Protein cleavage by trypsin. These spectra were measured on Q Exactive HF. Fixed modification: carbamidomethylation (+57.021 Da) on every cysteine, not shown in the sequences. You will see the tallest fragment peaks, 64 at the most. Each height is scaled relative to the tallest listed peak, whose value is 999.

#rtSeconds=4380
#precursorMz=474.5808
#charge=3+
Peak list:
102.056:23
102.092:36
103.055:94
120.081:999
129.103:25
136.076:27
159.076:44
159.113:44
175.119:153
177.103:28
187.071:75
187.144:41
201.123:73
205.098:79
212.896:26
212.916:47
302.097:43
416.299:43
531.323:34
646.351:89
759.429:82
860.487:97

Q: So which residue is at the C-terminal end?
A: Arginine, symbol R.

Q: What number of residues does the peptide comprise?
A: Number of residues: 12.

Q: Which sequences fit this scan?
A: FGEDLTLDDLKR
Match probability: 0.99

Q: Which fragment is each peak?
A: Imm-F = 120.081; y1 = 175.119; y7 = 860.487; y5 = 646.351; b2 = 205.098; int. GE = 187.071; int. GE-CO = 159.076; int. GED = 302.097; y3 = 416.299; y4 = 531.323; a2 = 177.103; Imm-E = 102.056

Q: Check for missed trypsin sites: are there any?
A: 1; cleavage was missed after K11.

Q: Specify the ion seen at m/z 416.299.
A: The identity of the m/z 416.299 peak is y3: the last 3 residues (LKR), charge 1+.

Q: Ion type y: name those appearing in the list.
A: y1, y3, y4, y5 and y7.

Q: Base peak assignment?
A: m/z 120.081 = Imm-F; the immonium ion of phenylalanine.